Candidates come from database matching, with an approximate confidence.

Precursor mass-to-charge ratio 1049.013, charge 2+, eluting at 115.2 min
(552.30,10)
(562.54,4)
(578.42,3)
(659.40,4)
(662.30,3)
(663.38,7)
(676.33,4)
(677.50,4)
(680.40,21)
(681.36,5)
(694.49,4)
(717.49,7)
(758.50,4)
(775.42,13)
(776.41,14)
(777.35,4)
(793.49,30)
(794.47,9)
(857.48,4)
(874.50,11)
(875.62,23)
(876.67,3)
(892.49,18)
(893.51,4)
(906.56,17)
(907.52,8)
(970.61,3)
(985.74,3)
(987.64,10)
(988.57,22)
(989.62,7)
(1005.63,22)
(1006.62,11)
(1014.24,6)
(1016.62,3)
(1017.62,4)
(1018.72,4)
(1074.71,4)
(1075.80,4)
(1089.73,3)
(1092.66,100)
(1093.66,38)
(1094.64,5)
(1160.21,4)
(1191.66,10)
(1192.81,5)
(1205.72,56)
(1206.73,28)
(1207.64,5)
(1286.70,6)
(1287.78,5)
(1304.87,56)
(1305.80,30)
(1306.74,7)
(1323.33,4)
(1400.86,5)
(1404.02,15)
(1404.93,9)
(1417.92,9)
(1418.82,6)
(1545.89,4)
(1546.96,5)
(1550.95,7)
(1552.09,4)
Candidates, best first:
1) NTDDTFVVIGEIIQC[Carbamidomethyl]GTSK | 99%
Bond coverage: 8 of 18
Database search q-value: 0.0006
Precursor neutral mass: 2096.011 Da
Residues whose order the peaks leave open: N1-T5, G10-E11, C15-K19
Identified fragments: 552.30 [y5]; 663.38 [y6-NH3]; 676.33 [b6-H2O]; 680.40 [y6]; 681.36 [y6 isotope]; 694.49 [b6]; 775.42 [b7-H2O]; 776.41 [b7-NH3]; 777.35 [b7-NH3 isotope]; 793.49 [y7 or b7]; 874.50 [b8-H2O]; 892.49 [b8]; 893.51 [b8 isotope]; 906.56 [y8]; 907.52 [y8 isotope]; 987.64 [b9-H2O]; 988.57 [b9-NH3]; 989.62 [b9-NH3 isotope]; 1005.63 [b9]; 1006.62 [b9 isotope]; 1017.62 [y9-H2O]; 1074.71 [y10-H2O]; 1092.66 [y10]; 1093.66 [y10 isotope]; 1191.66 [b11]; 1192.81 [b11 isotope]; 1205.72 [y11]; 1206.73 [y11 isotope]; 1304.87 [y12]; 1305.80 [y12 isotope]; 1400.86 [b13-NH3]; 1404.02 [y13]; 1404.93 [y13 isotope]; 1417.92 [b13]; 1418.82 [b13 isotope]; 1545.89 [b14]; 1550.95 [y14]; 1552.09 [y14 isotope]

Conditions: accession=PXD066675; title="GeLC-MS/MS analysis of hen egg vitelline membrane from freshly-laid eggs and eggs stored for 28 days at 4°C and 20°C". Biological source: Gallus gallus. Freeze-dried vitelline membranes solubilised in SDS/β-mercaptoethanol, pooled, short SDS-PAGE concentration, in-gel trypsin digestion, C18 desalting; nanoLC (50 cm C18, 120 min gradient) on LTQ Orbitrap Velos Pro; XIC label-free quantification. Sample details: strain: Lohmann Tradition laying hens; material: egg vitelline membrane; time: 28 days storage; treatment: storage at 4 °C. The proteins had been digested by trypsin. Instrument used: LTQ Orbitrap Velos. Fragments were measured at unit resolution, so match them within 0.5 m/z.